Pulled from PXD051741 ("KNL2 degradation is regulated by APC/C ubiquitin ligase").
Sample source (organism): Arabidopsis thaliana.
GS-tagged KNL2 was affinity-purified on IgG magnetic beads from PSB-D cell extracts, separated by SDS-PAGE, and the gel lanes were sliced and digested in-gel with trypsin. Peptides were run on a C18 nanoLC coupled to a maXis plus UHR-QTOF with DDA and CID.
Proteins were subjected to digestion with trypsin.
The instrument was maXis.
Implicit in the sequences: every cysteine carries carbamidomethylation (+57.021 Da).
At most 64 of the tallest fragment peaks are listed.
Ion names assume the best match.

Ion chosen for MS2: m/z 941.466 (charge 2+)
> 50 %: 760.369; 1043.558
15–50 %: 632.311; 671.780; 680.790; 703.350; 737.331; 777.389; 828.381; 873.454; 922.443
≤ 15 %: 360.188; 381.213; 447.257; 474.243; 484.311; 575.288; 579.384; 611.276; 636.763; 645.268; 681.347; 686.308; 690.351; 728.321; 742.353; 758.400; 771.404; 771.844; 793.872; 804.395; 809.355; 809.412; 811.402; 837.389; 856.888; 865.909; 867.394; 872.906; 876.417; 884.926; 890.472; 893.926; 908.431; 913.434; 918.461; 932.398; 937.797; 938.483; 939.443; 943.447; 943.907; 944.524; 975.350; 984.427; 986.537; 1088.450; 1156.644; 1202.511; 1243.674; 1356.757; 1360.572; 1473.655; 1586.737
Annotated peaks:
681.347 y6
809.412 y7 +Q
611.276 b6-H2O
811.402 b8-H2O
Top candidate: ENISNATVMIQPSLTTY (0.60)